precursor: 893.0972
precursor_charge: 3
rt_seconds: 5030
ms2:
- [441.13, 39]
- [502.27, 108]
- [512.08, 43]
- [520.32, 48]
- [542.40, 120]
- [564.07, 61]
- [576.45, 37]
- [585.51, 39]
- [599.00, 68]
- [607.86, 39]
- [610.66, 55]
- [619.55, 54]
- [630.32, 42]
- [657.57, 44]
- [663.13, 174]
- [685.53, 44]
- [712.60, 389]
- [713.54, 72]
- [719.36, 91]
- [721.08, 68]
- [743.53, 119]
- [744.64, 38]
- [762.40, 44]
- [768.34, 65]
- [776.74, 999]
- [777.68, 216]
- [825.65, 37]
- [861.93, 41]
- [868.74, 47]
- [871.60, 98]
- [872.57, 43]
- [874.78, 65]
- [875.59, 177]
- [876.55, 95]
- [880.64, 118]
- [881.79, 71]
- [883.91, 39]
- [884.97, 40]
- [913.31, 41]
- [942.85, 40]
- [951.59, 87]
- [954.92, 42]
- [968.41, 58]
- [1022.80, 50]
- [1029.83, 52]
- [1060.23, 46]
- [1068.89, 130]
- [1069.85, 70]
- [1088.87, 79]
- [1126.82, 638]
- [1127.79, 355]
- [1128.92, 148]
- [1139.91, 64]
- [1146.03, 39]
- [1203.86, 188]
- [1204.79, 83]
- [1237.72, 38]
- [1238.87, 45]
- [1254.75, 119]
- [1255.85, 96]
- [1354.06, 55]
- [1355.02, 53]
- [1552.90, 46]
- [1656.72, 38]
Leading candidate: RDDDGALHAAC[Propionamide]QVQPSATLDAAQPR
Certainty: more likely than not
Interpreted peaks:
y5: 542.40
y6: 657.57
y8: 871.60
y11: 1126.82
y11^2+: 564.07
y12: 1254.75
y21^2+: 1088.87
b4: 502.27
b6: 630.32
b7: 743.53
b8: 880.64
b9: 951.59
b11^2+: 599.00
b12^2+: 663.13
b13^2+: 712.60
b14^2+: 776.74
b16^2+: 868.74
b20^2+: 1068.89
b22^2+: 1139.91
y12-17: 1237.72
y23^2+ or b23^2+: 1203.86
b7 13C: 744.64
y8 13C: 872.57
b8 13C: 881.79
y11 13C: 1127.79
y12 13C: 1255.85

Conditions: Biological source: Homo sapiens. Conditions of this sample: material: carotid atherosclerotic plaque tissue; clinical group: carotid atherosclerosis; method: SDS-PAGE in-gel tryptic digest, label-free LC-MS/MS; fraction: gel band 17. Enzyme used for proteolysis: trypsin. Peptide fragmentation: CID. Expect fragment mass errors of up to 0.5 m/z.